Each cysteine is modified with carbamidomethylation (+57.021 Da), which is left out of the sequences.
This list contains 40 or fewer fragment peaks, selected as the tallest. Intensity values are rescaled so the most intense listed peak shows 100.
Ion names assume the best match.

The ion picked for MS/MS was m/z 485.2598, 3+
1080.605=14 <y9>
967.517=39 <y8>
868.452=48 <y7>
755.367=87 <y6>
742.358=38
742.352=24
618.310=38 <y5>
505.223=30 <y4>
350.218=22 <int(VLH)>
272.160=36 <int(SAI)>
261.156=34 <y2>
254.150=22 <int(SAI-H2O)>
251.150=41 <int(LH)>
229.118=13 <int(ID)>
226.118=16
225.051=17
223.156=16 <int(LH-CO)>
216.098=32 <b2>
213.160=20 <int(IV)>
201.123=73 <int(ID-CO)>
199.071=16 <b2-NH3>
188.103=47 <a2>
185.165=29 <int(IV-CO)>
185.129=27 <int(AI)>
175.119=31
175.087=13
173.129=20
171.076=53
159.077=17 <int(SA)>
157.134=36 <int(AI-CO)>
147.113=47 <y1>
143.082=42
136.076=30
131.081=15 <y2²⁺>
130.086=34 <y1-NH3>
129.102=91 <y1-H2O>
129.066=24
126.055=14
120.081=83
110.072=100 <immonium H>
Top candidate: NTSAIVLHIDENK
Estimated probability: 99%
Modified residues: none | Molecular formula: C62H104N18O22 | Theoretical neutral mass: 1452.7573 Da | Error: +0.2 ppm | Matched intensity: 72% | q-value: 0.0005 | Order taken from the database: N1-T2, S3-A4, D10-E11

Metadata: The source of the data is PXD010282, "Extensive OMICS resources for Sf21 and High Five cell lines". The study's record names Spodoptera frugiperda and Trichoplusia ni. Conditions of this sample: strain: Sf21; material: cells; extract: tryptic peptides, high pH reversed-phase prefractionated; method: MaxQuant Andromeda peak list, HCD FTMS. Digestion enzyme: trypsin. Fragment peaks have been charge-reduced to 1+ wherever their charge could be determined.